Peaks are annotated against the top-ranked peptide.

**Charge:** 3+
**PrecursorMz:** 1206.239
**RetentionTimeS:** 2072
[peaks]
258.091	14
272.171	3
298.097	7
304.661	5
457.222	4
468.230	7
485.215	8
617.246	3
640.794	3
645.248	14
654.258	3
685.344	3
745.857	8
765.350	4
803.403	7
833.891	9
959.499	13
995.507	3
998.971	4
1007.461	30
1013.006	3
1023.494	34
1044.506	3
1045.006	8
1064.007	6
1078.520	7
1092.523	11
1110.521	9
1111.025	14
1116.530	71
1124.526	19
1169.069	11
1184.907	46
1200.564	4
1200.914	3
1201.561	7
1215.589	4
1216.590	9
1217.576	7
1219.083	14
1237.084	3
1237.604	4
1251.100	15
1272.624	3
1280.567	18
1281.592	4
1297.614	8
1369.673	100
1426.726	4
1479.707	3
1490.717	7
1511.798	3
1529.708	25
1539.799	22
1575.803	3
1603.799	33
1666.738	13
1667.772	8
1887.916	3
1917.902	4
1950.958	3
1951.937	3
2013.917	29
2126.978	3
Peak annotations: y15 at 1369.673, y12 at 1116.530, parent-CH4SO+++ at 1184.907, b9 at 1023.494, b14 at 1603.799, y20++ at 1007.461, y20 at 2013.917, y16 at 1529.708, b14-CH4SO at 1539.799, b19++ at 1124.526, b11 at 1280.567, b22++ at 1251.100, PSYHC[Carbamidomethyl] internal at 645.248, PC[Carbamidomethyl] internal at 258.091, b9-CH4SO at 959.499, y23++ at 1169.069, y17++ at 833.891, y25++ at 1297.614, b13++ at 745.857, PSYH internal at 485.215, HC[Carbamidomethyl] internal at 298.097, b13 at 1490.717, LPC[Carbamidomethyl]P internal at 468.230, y9 at 803.403, b21++ at 1201.561, y21++ at 1064.007, b13-CH4SO at 1426.726, y16++ at 765.350, parent-NH3+++ at 1200.564, y13 at 1215.589, y15++ at 685.344, b17 at 1950.958, y21 at 2126.978, b18++ at 1044.506, a9 at 995.507, b11++ at 640.794, y2 at 272.171, a14 at 1575.803, y14 at 1272.624
Plausible peptides:
1. ARM[Oxidation]GVESYLPC[Carbamidomethyl]PLLPSYHC[Carbamidomethyl]PGVPSEASAGSGTPR (strong, 90%)
Matched intensity: 80%
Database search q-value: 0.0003
From protein: Prolyl hydroxylase EGLN2 (EGLN2, Q96KS0)

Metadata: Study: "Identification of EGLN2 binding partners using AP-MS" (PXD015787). Species sampled: Homo sapiens. Sample details: material: cell lysate GST pull-down; extract: GST affinity purification, tryptic peptides. Proteins were proteolysed with trypsin. Fragmentation was carried out by HCD, with Q Exactive as the instrument.